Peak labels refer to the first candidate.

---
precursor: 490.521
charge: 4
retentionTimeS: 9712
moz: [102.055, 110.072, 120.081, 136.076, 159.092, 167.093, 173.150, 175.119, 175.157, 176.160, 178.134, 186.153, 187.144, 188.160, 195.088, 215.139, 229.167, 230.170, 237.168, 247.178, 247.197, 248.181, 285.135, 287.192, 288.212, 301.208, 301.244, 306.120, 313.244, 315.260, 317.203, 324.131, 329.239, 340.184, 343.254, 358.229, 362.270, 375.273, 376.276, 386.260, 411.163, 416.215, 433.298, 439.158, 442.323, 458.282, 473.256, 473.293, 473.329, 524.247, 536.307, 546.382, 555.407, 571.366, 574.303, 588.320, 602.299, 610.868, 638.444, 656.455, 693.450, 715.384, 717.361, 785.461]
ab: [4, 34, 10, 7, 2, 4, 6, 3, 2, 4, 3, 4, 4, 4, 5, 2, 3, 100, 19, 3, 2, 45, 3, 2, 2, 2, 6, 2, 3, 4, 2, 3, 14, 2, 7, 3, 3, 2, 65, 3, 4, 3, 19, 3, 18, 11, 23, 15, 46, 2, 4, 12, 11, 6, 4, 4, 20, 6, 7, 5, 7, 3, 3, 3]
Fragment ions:
ion	m/z
y1	376.276
y2	433.298
y3	546.382
y4	693.450
b1	287.192
b2	358.229
b3	473.256
b4	602.299
b5	715.384
a4	574.303
int(EGH-18)	306.120
int(EGH)	324.131
int(DEGH)	439.158
imm. E	102.055
imm. H	110.072
imm. F	120.081
tag ion	230.170
Candidates, best first:
  (+229.16)-GADEIIDEGHFLGK(+229.16): confident, 99%
Molecular formula: C82[13C]8H141N19[15N]2O27
Calculated mass: 1958.0515 Da
Intensity explained: 49%
Backbone bonds with an ion: 9 of 13
Protein match: Pyruvate dehydrogenase E1, alpha subunit (EHUX00137_LOCUS46395, R1B9S2)
Position in protein: 518-531
Organism: Emiliania huxleyi
Observed mass: 1958.055 Da
Order not fixed by the main ion series: I6-H10

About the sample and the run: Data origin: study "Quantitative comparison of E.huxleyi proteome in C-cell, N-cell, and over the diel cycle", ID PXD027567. Species: Emiliania huxleyi. Proteins were digested with trypsin. Fragment spectra were generated by HCD and measured on Q Exactive HF.